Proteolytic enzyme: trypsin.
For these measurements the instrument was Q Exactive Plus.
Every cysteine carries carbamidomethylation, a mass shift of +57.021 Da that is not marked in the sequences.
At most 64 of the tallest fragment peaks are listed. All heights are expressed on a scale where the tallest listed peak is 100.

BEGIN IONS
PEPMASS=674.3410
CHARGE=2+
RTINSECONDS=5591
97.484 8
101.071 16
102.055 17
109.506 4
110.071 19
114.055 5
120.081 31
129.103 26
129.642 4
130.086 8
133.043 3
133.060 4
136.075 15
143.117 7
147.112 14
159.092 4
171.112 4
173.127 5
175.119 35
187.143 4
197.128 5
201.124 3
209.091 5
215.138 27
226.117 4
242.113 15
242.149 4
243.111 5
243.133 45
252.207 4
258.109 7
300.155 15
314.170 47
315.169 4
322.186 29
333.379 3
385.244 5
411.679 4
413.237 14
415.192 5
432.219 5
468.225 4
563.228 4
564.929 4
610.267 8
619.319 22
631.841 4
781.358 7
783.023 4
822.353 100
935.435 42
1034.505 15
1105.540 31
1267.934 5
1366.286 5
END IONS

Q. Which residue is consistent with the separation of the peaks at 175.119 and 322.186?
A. A residue mass of 147.068, that of phenylalanine (F), matches the observed gap of 147.067.

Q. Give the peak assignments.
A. y(1) (175.119), y(2) (322.186), y(6) (822.353), y(6)^2 (411.679), y(7) (935.435), y(7)^2 (468.225), y(8) (1034.505), y(9) (1105.540), b(2) (243.133), b(3) (314.170), b(4) (413.237), a(2) (215.138), a(4) (385.244), int. AV-28 (143.117), int. AV (171.112), int. PQ (226.117), int. EAV (300.155), immonium Q (101.071), immonium E (102.055), immonium F (120.081), immonium C(cam) (133.043)

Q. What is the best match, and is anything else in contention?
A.
- IEAVLPQCDFR | confident, 99%

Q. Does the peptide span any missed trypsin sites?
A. Count: 0.

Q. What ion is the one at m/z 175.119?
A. At m/z 175.119 the ion is y(1), which denotes the last residue (R), charge 1+.